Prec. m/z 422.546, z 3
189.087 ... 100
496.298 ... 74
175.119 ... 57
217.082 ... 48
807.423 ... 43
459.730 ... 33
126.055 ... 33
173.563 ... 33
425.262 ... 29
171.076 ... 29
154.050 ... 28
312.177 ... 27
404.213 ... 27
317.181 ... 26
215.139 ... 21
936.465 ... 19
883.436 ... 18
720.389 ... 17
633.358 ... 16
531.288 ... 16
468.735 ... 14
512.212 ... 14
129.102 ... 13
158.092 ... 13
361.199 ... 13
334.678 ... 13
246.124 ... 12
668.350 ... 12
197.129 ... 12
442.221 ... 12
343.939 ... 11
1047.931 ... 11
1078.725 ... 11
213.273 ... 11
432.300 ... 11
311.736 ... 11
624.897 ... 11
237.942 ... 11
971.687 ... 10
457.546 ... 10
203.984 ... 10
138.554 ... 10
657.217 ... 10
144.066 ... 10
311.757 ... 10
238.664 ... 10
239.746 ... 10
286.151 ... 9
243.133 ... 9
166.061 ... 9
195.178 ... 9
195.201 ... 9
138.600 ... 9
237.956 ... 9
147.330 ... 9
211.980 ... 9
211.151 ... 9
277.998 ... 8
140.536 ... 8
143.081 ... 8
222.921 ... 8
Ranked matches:
- SELESSHALHR (confident)
PTMs: none
Matched intensity: 51%
Bond coverage: 9 of 10
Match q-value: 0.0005
Precursor neutral mass: 1264.616 Da
Stretches of unproven order: S1-E2
Peak annotations:
189.087 ... 100 "a(2)"
496.298 ... 74 "y(4)"
175.119 ... 57 "y(1)"
217.082 ... 48 "b(2)"
807.423 ... 43 "y(7)"
459.730 ... 33 "y(8)-H2O^2"
126.055 ... 33 "unassigned"
173.563 ... 33 "unassigned"
425.262 ... 29 "y(3)"
171.076 ... 29 "unassigned"
154.050 ... 28 "unassigned"
312.177 ... 27 "y(2)"
404.213 ... 27 "y(7)^2"
317.181 ... 26 "y(5)^2"
215.139 ... 21 "int EL-CO"
936.465 ... 19 "y(8)"
883.436 ... 18 "unassigned"
720.389 ... 17 "y(6)"
633.358 ... 16 "y(5)"
531.288 ... 16 "unassigned"
468.735 ... 14 "y(8)^2"
512.212 ... 14 "unassigned"
129.102 ... 13 "unassigned"
158.092 ... 13 "y(1)-NH3"
361.199 ... 13 "unassigned"
334.678 ... 13 "unassigned"
246.124 ... 12 "unassigned"
668.350 ... 12 "unassigned"
197.129 ... 12 "unassigned"
442.221 ... 12 "unassigned"
343.939 ... 11 "unassigned"
1047.931 ... 11 "unassigned"
1078.725 ... 11 "unassigned"
213.273 ... 11 "unassigned"
432.300 ... 11 "unassigned"
311.736 ... 11 "unassigned"
624.897 ... 11 "unassigned"
237.942 ... 11 "unassigned"
971.687 ... 10 "unassigned"
457.546 ... 10 "unassigned"
203.984 ... 10 "unassigned"
138.554 ... 10 "unassigned"
657.217 ... 10 "unassigned"
144.066 ... 10 "unassigned"
311.757 ... 10 "unassigned"
238.664 ... 10 "unassigned"
239.746 ... 10 "unassigned"
286.151 ... 9 "unassigned"
243.133 ... 9 "int EL"
166.061 ... 9 "unassigned"
195.178 ... 9 "unassigned"
195.201 ... 9 "unassigned"
138.600 ... 9 "unassigned"
237.956 ... 9 "unassigned"
147.330 ... 9 "unassigned"
211.980 ... 9 "unassigned"
211.151 ... 9 "unassigned"
277.998 ... 8 "unassigned"
140.536 ... 8 "unassigned"
143.081 ... 8 "unassigned"
222.921 ... 8 "unassigned"

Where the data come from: The digest was prepared with trypsin. Instrument of acquisition: Orbitrap Fusion.